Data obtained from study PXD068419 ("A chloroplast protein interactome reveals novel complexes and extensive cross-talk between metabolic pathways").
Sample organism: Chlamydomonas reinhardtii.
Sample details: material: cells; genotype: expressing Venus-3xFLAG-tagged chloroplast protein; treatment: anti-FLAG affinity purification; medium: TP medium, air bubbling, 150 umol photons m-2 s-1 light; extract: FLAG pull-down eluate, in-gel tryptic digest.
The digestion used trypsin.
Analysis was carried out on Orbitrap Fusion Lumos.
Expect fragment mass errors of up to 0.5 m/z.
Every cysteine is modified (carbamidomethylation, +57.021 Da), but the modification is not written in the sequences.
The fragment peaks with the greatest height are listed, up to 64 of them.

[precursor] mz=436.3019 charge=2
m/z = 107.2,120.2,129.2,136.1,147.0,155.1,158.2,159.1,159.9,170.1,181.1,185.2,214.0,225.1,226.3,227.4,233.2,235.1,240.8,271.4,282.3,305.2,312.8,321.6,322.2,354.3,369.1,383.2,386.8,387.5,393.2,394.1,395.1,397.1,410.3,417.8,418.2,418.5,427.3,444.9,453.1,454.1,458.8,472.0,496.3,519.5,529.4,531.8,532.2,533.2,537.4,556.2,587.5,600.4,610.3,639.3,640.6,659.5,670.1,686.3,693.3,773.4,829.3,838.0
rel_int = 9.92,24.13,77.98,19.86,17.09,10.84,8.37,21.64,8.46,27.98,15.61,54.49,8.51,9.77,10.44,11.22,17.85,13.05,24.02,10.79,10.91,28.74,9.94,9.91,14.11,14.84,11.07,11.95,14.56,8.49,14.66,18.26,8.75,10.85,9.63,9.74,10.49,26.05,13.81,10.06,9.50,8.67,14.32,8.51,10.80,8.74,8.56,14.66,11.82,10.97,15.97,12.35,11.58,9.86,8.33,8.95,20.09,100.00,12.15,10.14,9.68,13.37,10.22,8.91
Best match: VLKILASK
Posterior probability: 98%
Chemical formula: C41H78N10O10
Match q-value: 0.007
Order not fixed by the main ion series: V1-L2, K3-I4, A6-S7
Peaks accounted for: y1-H2O 129.2 | y1 147.0 | a2 185.2 | y3 305.2 | y4 418.5 | precursor-H2O 2+ 427.3 | y6 659.5